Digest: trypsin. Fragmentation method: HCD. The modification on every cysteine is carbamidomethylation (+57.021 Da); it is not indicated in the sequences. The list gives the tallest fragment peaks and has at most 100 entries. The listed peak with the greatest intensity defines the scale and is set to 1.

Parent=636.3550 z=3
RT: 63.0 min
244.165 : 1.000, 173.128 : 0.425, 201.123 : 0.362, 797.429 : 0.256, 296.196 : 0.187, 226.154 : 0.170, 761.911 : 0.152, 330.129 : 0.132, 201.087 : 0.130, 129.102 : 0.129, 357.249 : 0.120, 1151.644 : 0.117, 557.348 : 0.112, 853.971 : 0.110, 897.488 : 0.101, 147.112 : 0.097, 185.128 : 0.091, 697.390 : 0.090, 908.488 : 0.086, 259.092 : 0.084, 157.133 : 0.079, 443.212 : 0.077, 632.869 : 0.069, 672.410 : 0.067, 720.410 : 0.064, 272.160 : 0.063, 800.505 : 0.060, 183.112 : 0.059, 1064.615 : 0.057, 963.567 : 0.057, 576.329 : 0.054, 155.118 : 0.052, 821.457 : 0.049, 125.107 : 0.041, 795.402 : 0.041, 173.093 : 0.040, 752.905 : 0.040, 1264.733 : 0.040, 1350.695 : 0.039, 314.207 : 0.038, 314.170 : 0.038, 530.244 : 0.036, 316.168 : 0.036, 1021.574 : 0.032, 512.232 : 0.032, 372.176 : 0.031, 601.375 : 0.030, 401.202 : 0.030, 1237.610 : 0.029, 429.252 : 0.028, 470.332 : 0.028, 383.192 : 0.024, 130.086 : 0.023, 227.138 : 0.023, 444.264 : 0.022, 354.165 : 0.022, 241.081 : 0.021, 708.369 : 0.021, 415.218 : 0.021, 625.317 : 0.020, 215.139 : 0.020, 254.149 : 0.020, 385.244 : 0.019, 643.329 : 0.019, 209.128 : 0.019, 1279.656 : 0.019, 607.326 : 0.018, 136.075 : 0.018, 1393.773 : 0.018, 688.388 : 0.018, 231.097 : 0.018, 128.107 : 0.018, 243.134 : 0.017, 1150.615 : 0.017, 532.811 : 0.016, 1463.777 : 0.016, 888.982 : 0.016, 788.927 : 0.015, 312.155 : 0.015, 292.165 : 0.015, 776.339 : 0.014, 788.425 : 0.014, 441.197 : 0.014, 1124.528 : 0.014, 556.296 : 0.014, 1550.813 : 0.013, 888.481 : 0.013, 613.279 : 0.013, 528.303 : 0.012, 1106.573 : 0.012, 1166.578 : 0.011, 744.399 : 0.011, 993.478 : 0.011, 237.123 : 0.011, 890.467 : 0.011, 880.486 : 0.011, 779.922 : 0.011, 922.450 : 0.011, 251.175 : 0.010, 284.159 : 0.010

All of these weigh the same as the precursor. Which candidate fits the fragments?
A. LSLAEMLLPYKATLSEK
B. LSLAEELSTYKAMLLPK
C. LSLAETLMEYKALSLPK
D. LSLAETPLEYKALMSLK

The answer is B, LSLAEELSTYKAMLLPK. Matched b and y ions by option: 10 for A, 25 for B, 16 for C and 10 for D.

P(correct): 99%
Peak identities: 147.112 y1, 244.165 y2, 357.249 y3, 470.332 y4, 601.375 y5, 672.410 y6, 800.505 y7, 963.567 y8, 1064.615 y9, 532.811 y9++, 1151.644 y10, 576.329 y10++, 1264.733 y11, 632.869 y11++, 1393.773 y12, 697.390 y12++, 761.911 y13++, 797.429 y14++, 853.971 y15++, 897.488 y16++, 201.123 b2, 314.207 b3, 385.244 b4, 643.329 b6, 1550.813 b14, 129.102 y1-H2O, 130.086 y1-NH3, 226.154 y2-H2O, 227.138 y2-NH3, 688.388 y12-H2O++, 752.905 y13-H2O++, 788.425 y14-H2O++, 888.481 y16-H2O++, 888.982 y16-NH3++, 183.112 b2-H2O, 296.196 b3-H2O, 625.317 b6-H2O, 173.128 a2, 157.133 internal LA-CO, 173.093 internal AE-CO, 185.128 internal LA, 201.087 internal AE, 215.139 internal EL-CO, 231.097 internal EE-CO, 241.081 internal EE-H2O, 243.134 internal EL, 254.149 internal SLA-H2O, 259.092 internal EE, 272.160 internal SLA, 292.165 internal YK, 314.170 internal LAE, 316.168 internal AML, 330.129 internal AEE, 354.165 internal EEL-H2O, 372.176 internal EEL, 401.202 internal SLAE, 429.252 internal AMLL, 443.212 internal LAEE, 444.264 internal KAML, 136.075 Imm-Y, 788.927 y14-H2O++ iso1